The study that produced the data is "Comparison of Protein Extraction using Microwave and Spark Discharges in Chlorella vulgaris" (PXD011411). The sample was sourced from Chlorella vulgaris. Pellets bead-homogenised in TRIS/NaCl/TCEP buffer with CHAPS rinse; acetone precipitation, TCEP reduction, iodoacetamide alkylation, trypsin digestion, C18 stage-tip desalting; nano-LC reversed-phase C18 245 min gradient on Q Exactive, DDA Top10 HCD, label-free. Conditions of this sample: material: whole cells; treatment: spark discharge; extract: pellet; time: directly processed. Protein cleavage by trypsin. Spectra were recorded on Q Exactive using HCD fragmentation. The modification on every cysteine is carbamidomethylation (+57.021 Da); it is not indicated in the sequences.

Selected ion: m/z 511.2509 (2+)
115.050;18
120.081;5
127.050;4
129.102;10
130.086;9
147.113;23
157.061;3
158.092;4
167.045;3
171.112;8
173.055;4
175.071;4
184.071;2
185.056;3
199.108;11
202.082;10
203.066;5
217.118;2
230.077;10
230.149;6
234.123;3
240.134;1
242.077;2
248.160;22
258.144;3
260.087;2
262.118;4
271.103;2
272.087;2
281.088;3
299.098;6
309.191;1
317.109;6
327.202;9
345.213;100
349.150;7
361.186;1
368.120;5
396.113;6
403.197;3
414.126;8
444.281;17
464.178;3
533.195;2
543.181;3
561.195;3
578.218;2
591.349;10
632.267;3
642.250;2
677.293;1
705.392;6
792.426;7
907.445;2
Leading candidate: GGDSNFVPTK
Estimated confidence: 99%
Mods: none; Elemental formula: C44H68N12O16; Share of listed intensity explained: 87%; Cleavages seen: 8 of 9
Peak assignments: 345.213 is y3, 147.113 is y1, 248.160 is y2, 115.050 is b2, 444.281 is y4, 199.108 is internal PT, 230.077 is b3, 591.349 is y5, 202.082 is a3, 129.102 is y1-H2O, 130.086 is y1-NH3, 327.202 is y3-H2O, 171.112 is internal PT-CO, 414.126 is b5-NH3, 349.150 is internal SNF, 792.426 is y7, 705.392 is y6, 317.109 is b4, 299.098 is b4-H2O, 230.149 is y2-H2O, 203.066 is internal DS, 120.081 is Imm-F, 173.055 is internal GD, 175.071 is internal DS-CO, 262.118 is internal NF, 464.178 is internal DSNF, 234.123 is internal NF-CO, 185.056 is internal DS-H2O, 561.195 is b6-NH3, 578.218 is b6, 260.087 is internal GDS, 907.445 is y8, 242.077 is internal GDS-H2O, 677.293 is b7, 361.186 is internal NFV